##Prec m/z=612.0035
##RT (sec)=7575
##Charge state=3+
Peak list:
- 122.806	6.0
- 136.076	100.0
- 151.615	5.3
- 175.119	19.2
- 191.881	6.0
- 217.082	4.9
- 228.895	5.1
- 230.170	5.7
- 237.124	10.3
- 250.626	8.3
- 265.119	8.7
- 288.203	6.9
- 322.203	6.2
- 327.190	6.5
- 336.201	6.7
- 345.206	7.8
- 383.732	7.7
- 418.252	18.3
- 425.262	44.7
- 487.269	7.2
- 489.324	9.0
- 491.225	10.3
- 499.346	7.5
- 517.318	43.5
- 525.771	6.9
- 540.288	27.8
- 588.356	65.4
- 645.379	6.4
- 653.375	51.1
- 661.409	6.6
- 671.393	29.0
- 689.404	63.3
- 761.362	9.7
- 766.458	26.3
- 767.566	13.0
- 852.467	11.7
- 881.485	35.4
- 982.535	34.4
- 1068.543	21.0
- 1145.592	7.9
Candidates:
  [TMT6plex]-STVATYTDILDHLR (prob. 0.99)
Mods: a TMT 6/10/11-plex tag on the N-terminus; Elemental formula: C78[13C]4H133N20[15N]O26; Calculated monoisotopic mass: 1832.9835 Da; Error: +2.8 ppm; Share of listed intensity explained: 86%; Backbone bonds with an ion: 12 of 13
Fragment ions: y1 (175.119), y2 (288.203), y3 (425.262), y4 (540.288), y5 (653.375), y5++ (327.190), y6 (766.458), y6++ (383.732), y7 (881.485), y8 (982.535), y9 (1145.592), b2 (418.252), b3 (517.318), b4 (588.356), b5 (689.404), b6 (852.467), b8 (1068.543), b5-H2O (671.393), a3 (489.324), a5 (661.409), internal TD (217.082), internal TY-CO (237.124), internal TY (265.119), imm(Y) (136.076), whole tag (230.170)

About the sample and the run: Taxon: Lacticaseibacillus rhamnosus. Sample details: strain: BS-Pro-8 (KCTC 15876BP); material: bacterial vesicles (extracellular vesicles and cell-derived vesicles, pooled); method: TMT 6-plex, nano-LC C18, Orbitrap Exploris 480; tmt channels: extracellular vesicles and cell-derived vesicles. The protease used was trypsin. Peptides were fragmented with HCD.